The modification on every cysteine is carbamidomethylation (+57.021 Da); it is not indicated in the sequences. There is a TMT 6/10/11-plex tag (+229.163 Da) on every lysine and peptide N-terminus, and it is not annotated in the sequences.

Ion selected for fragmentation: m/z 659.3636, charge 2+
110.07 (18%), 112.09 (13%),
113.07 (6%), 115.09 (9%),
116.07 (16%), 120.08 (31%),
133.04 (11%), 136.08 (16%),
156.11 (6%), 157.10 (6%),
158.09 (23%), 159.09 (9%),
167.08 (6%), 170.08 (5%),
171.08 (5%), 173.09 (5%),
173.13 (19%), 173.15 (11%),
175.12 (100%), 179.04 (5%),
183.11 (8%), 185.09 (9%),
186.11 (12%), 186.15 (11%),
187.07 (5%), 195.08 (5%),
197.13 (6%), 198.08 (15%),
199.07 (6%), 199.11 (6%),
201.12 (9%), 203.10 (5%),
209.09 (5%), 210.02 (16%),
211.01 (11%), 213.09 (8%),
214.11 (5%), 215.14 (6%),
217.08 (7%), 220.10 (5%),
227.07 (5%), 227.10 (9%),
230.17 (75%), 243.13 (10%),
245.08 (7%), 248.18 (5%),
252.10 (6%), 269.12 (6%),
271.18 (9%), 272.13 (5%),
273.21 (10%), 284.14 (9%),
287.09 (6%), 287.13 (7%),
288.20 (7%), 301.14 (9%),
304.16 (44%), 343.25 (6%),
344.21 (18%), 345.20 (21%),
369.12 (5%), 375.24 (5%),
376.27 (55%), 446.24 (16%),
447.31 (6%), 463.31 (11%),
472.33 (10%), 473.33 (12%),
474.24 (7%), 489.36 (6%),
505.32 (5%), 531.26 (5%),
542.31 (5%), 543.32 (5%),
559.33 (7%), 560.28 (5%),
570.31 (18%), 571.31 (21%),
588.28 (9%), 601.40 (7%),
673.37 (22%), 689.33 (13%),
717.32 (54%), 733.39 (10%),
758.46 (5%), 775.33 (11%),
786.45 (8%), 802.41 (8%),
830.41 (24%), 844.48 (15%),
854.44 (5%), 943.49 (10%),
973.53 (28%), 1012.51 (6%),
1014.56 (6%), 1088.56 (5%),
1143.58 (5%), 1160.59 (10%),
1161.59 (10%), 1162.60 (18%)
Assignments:
| m/z | ion |
|---|---|
| 175.12 | y1 |
| 288.20 | y2 |
| 375.24 | y3 |
| 601.40 | y5 |
| 844.48 | y8 |
| 973.53 | y9 |
| 345.20 | b1 |
| 474.24 | b2 |
| 531.26 | b3 |
| 588.28 | b4 |
| 717.32 | b5 |
| 830.41 | b6 |
| 943.49 | b7 |
| 158.09 | y1-NH3 |
| 271.18 | y2-NH3 |
| 1012.51 | b8-H2O |
| 446.24 | a2 |
| 689.33 | a5 |
| 802.41 | a6 |
| 112.09 | R-NH3 immonium |
| 230.17 | tag ion |
Rank 1: DQ(deam)GGELLSLR
Match confidence: 0.99
Modified residues: deamidation on Q2; Share of listed intensity explained: 36%

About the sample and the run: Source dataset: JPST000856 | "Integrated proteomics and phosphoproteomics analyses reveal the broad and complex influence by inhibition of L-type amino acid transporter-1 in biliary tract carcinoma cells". The analysed material came from Homo sapiens. The protein sample was treated with trypsin for digestion. Instrument of acquisition: Q Exactive.